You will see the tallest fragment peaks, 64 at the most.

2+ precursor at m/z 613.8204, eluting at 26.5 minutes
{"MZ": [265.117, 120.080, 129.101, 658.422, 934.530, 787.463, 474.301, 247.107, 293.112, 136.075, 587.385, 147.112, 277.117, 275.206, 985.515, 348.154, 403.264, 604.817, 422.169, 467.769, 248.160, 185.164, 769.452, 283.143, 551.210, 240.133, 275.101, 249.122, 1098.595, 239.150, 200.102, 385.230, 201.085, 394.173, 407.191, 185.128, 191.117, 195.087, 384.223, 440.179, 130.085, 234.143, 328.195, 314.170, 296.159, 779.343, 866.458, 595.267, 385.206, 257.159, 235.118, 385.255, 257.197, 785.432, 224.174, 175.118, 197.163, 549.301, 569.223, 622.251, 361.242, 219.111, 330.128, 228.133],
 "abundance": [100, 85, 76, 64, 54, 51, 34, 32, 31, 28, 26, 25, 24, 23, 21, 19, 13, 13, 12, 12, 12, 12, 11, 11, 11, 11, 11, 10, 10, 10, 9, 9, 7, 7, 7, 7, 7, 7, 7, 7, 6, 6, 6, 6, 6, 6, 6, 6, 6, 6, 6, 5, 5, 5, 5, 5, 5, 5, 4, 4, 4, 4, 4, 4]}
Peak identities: y1+ +K 147.112, y2+ +K 275.206, y3+ +Q 403.264, y4+ +A 474.301, y5+ +L 587.385, y6+ +A 658.422, y7+ +E 787.463, y8+ +F 934.530, y8++ 467.769, y9++ +Y 549.301, b2+ +EY 293.112, b3+ +F 440.179, b4+ +E 569.223, y1-H2O+ 129.101, y1-NH3+ 130.085, y2-H2O+ 257.197, y3-H2O+ 385.255, y7-H2O+ 769.452, y7-H2O++ 385.230, b2-H2O+ 275.101, b3-H2O+ 422.169, b4-H2O+ 551.210, b5-H2O+ 622.251, a2+ 265.117, precursor-H2O++ 604.817, int AL 185.128, int AQ 200.102, int EA 201.085, int FE-CO 249.122, int QK 257.159, int FE 277.117, int EAL-H2O 296.159, int EAL 314.170, int AQK 328.195, int FEA 348.154, int ALAQ 384.223, int EALA 385.206, imm. F 120.080, imm. Y 136.075
Possible sequences:
1. EYFEALAQKK, near certain, 99%
Formula: C57H87N13O17 | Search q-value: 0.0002 | Organism: Flavobacterium johnsoniae | Neutral mass: 1225.626 Da | Residues the ladder does not order: none

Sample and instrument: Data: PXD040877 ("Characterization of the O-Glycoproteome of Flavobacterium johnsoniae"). organism=Flavobacterium johnsoniae UW101. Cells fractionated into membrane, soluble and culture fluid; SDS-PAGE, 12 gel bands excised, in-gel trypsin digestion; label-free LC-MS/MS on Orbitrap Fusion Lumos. Experimental condition: strain: UW101; material: soluble fraction; extract: SDS-PAGE gel bands, trypsin digest. Digestion enzyme: trypsin. The experiment used Orbitrap Fusion Lumos as its mass spectrometer.